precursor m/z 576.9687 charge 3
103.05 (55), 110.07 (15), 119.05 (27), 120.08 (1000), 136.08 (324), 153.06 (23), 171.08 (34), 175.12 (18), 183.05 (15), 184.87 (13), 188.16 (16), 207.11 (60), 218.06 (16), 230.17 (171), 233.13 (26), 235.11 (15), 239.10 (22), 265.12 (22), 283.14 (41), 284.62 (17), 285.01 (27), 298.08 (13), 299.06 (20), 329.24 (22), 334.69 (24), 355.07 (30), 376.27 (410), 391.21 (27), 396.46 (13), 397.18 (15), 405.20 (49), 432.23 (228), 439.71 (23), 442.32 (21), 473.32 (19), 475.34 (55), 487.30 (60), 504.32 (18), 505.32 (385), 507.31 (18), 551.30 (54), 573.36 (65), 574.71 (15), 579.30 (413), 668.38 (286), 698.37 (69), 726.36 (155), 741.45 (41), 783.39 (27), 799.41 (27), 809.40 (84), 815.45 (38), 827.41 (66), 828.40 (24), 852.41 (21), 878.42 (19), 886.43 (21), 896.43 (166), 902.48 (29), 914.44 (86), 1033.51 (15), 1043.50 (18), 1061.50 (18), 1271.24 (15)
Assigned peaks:
- y1, 376.27
- y2, 505.32
- y3, 668.38
- y3++, 334.69
- y4, 815.45
- y5, 902.48
- b2, 432.23
- b3, 579.30
- b4, 726.36
- b5, 827.41
- b6, 914.44
- b7, 1061.50
- y2-H2O, 487.30
- b5-H2O, 809.40
- b6-H2O, 896.43
- b7-H2O, 1043.50
- a3, 551.30
- a4, 698.37
- a5, 799.41
- a7, 1033.51
- internal-SF-CO, 207.11
- internal-SF, 235.11
- imm F, 120.08
- imm Y, 136.08
- intact tag, 230.17
Leading candidate: [TMT6plex]-SDFFTSFYEK[TMT6plex] (99%)
Modifications: a TMT 6/10/11-plex tag on the N-terminus and a TMT 6/10/11-plex tag on K10 | Molecular formula: C77[13C]8H119N13[15N]2O23 | Monoisotopic mass: 1727.8812 Da | Measured neutral mass: 1727.884 Da | Stretches of unproven order: S1-D2

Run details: Sample organism: Gallus gallus. Experimental condition: strain: specific-pathogen-free chicken; material: bursa of Fabricius; fraction: 5. Proteins were subjected to digestion with trypsin. Measured on Q Exactive Plus (HCD).